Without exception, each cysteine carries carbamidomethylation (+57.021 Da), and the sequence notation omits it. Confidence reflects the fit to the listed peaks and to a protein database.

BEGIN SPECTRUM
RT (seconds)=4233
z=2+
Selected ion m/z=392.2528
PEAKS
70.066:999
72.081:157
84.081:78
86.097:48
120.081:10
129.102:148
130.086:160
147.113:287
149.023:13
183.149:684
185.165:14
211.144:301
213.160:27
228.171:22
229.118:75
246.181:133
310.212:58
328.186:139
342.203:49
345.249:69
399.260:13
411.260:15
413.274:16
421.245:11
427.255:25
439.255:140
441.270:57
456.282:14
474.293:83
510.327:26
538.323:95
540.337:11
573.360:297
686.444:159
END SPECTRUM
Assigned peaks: y1 +K = 147.11 | y2 +V = 246.18 | y3 +V = 345.25 | y4 +E = 474.29 | y5 +V = 573.36 | y6 +L = 686.44 | b2 +PL = 211.14 | b3 +V = 310.21 | b4 +E = 439.26 | b5 +V = 538.32 | y1-H2O = 129.10 | y1-NH3 = 130.09 | y2-H2O = 228.17 | y4-H2O = 456.28 | b4-H2O = 421.25 | a2 = 183.15 | a4 = 411.26 | a5 = 510.33 | LV-CO internal = 185.17 | LV internal = 213.16 | VE internal = 229.12 | VEV internal = 328.19 | LVE internal = 342.20 | VEVV internal = 427.26 | LVEV internal = 441.27 | Imm-P = 70.07 | Imm-V = 72.08 | Imm-K-NH3 = 84.08 | Imm-L/I = 86.10
Match: PLVEVVK
How sure: 0.99
Modified residues: none | Elemental formula: C37H66N8O10 | Precursor error: +1.1 ppm | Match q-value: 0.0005 | From protein: NIF3-like protein 1 (PSYICH_LOCUS12375, A0A9P0GGH0) | Location: 38-44 | Cleavage: one end was not made by the enzyme

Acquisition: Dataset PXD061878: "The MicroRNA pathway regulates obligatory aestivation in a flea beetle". The sample originates from Psylliodes chrysocephalus. Conditions of this sample: material: whole body, adult females (pool of 4). Digestion enzyme: trypsin. Tandem mass spectra were obtained on Q Exactive by means of HCD fragmentation.